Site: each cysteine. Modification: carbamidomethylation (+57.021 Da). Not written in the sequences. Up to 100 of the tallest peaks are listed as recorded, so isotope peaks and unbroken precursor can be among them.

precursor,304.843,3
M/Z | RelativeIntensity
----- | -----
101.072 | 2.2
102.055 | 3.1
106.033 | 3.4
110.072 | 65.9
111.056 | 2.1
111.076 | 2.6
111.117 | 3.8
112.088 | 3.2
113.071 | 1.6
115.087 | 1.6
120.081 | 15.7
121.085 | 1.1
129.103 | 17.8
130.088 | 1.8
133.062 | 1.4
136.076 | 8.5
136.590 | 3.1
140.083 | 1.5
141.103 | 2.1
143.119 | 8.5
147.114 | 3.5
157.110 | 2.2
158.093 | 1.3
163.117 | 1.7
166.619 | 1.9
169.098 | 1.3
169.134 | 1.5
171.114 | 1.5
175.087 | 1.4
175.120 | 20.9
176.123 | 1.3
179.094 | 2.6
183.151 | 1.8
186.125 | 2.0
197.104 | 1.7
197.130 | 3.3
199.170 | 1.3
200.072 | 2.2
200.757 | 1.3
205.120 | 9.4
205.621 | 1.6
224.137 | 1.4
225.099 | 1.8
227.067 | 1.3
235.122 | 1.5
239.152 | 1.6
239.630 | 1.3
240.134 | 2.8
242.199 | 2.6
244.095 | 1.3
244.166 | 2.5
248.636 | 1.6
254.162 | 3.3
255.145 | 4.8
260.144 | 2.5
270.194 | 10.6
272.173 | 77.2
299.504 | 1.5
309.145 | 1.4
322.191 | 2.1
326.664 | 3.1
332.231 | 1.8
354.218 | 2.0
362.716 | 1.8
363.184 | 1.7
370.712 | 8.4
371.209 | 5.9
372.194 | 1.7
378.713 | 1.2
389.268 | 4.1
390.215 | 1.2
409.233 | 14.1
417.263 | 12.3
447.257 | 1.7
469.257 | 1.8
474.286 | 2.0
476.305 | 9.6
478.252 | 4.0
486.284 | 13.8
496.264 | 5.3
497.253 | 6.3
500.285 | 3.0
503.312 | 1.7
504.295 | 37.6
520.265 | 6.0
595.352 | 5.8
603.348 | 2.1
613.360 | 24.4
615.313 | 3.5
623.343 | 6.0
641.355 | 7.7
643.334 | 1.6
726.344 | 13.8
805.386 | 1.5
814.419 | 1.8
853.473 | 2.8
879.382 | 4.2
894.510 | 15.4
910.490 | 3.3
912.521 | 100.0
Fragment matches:
precursor: 912.52
y(2): 272.17
H immonium: 110.07
b(4): 504.30
a(5): 613.36
y(1): 175.12
F immonium: 120.08
y(3): 409.23
b(4)-H2O: 486.28
b(3): 417.26
b(2): 270.19
y(3)++: 205.12
b(5): 641.36
b(5)-H2O: 623.34
y(4): 496.26
y(2)-NH3: 255.15
a(3): 389.27
y(4)-H2O: 478.25
y(2)-H2O: 254.16
R-NH3 immonium: 112.09
y(2)++: 136.59
a(2): 242.20
H immonium iso1: 111.08
y(1)-H2O: 157.11
int SH: 225.10
int SH-CO: 197.10
y(3)++ iso1: 205.62
y(4)++: 248.64
y(5): 643.33
int HP: 235.12
y(4)-H2O++: 239.63
y(1) iso1: 176.12
y(1)-NH3: 158.09
y(6)++: 378.71
F immonium iso1: 121.09
Proposed peptides:
  RLFSHPR [99%]
Modifications: none | Molecular formula: C41H65N15O9 | Share of listed intensity explained: 68% | Backbone bonds with an ion: 6 of 6 | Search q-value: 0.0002 | Precursor neutral mass: 911.507 Da | Order not shown by the fragments: none

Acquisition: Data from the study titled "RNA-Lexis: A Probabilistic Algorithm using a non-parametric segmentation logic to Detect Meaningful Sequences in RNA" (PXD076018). The sample was sourced from Homo sapiens. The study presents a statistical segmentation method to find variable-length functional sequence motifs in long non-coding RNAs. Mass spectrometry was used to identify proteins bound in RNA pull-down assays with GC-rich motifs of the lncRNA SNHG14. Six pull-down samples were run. Enzyme: trypsin. The instrument used was Orbitrap Exploris 480. These are deconvoluted peaks, so an ion of higher charge, the precursor included, can appear at its 1+ m/z.